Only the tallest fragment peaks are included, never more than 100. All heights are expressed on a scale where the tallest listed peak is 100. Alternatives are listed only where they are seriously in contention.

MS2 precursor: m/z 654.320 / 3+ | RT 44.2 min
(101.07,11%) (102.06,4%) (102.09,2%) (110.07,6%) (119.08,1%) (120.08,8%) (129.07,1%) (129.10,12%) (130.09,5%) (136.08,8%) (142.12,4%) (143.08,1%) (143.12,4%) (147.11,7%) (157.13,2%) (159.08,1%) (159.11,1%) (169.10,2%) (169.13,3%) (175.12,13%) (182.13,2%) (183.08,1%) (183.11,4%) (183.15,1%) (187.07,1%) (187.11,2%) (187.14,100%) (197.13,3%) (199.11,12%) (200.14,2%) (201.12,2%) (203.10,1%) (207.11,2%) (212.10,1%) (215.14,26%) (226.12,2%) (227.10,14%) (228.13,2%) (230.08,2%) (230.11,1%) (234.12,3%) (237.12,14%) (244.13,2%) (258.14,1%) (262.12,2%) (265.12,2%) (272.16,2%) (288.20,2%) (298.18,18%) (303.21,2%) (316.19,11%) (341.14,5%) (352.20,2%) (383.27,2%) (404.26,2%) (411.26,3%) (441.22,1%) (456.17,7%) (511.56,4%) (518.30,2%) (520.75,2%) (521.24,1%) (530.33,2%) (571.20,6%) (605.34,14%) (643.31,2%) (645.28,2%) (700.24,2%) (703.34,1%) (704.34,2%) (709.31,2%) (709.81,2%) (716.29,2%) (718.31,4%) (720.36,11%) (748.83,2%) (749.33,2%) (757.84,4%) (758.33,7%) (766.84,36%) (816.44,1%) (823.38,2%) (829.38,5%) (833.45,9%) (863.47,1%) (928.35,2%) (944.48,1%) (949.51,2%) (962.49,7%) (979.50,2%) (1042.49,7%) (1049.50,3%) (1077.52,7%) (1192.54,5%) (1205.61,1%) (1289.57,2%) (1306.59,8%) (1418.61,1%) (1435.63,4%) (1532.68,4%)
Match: TITLPENDDELDSNTKR - 99%
Elemental formula: C80H133N23O34; Cleavages seen: 15 of 16; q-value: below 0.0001; Source protein: DNA-directed RNA polymerase II subunit RPB2 (Polr2B, P08266); Species: Drosophila melanogaster; Observed mass: 1959.938 Da
Fragment annotation:
* 102.06 = imm E
* 175.12 = y1
* 187.14 = a2
* 197.13 = b2-H2O
* 199.11 = PE-CO internal
* 215.14 = b2
* 227.10 = PE internal
* 230.08 = ND internal
* 298.18 = b3-H2O
* 303.21 = y2
* 316.19 = b3
* 341.14 = PEN internal
* 404.26 = y3
* 411.26 = b4-H2O
* 456.17 = PEND internal
* 518.30 = y4
* 571.20 = PENDD internal
* 605.34 = y5
* 645.28 = y11-NH3 2+
* 703.34 = y6-NH3
* 709.31 = y12-H2O 2+
* 709.81 = y12-NH3 2+
* 718.31 = y12 2+
* 720.36 = y6
* 757.84 = y13-H2O 2+
* 758.33 = y13-NH3 2+
* 766.84 = y13 2+
* 823.38 = y14 2+
* 833.45 = y7
* 944.48 = y8-H2O
* 962.49 = y8
* 1077.52 = y9
* 1192.54 = y10
* 1289.57 = y11-NH3
* 1306.59 = y11
* 1435.63 = y12
* 1532.68 = y13

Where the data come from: Organism of origin: Drosophila melanogaster. Protease used: trypsin. MS/MS on Q Exactive, fragmentation by HCD.